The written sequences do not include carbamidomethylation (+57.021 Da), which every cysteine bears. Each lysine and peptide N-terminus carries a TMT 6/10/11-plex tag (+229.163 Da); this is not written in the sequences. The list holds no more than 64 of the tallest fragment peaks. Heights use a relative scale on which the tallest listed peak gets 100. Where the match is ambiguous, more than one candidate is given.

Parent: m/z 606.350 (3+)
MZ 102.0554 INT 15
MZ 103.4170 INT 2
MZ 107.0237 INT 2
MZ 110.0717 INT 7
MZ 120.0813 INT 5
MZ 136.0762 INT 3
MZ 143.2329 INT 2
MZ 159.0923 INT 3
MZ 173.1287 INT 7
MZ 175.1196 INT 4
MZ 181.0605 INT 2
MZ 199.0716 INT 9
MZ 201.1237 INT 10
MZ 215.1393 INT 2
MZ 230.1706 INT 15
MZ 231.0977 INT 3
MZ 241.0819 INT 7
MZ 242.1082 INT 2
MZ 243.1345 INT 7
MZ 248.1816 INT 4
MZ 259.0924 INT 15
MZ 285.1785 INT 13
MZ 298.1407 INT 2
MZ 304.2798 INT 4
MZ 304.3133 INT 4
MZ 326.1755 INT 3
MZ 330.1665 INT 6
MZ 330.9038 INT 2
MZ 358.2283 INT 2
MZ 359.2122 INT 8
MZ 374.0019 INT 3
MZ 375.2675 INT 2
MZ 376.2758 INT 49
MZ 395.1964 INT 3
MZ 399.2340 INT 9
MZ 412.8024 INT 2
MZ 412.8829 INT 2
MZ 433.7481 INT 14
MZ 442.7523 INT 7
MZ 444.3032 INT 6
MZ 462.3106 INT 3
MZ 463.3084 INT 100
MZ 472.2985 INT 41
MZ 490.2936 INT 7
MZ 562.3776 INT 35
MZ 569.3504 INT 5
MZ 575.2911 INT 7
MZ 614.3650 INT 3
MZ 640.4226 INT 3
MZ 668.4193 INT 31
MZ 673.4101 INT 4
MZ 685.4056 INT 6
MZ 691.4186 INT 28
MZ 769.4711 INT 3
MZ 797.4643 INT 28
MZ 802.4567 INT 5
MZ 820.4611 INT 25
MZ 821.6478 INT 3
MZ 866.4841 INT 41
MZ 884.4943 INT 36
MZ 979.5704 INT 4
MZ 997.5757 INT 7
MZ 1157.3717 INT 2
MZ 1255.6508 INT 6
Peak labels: 376.28 = y1 +K, 463.31 = y2 +S, 562.38 = y3 +V, 691.42 = y4 +E, 820.46 = y5 +E, 359.21 = b1 +E, 472.30 = b2 +I, 569.35 = b3 +P, 668.42 = b4 +V, 797.46 = b5 +E, 884.49 = b6 +S, 997.58 = b7 +I, 1255.65 = b9 +EE, 673.41 = y4-H2O, 802.46 = y5-H2O, 866.48 = b6-H2O, 979.57 = b7-H2O, 444.30 = a2, 640.42 = a4, 769.47 = a5, 173.13 = int SI-CO, 201.12 = int SI, 215.14 = int IE-CO, 231.10 = int EE-CO, 241.08 = int EE-H2O, 243.13 = int IE, 259.09 = int EE, 330.17 = int ESI, 102.06 = Imm-E, 230.17 = whole tag
Best candidate: EIPVESIEEVSK
ID confidence: 99%
Mods: only the fixed ones
Elemental formula: C75[13C]8H139N15[15N]2O27
Intensity explained: 79%
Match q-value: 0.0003

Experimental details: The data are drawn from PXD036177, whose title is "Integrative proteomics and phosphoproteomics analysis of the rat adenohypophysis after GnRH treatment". The analysed material came from Rattus norvegicus. Sample details: material: adenohypophysis; multiplexed conditions: negative control and GnRH (gonadorelin) treated. Proteolysis was carried out with trypsin. Mass spectrometer Q Exactive HF, fragmentation HCD.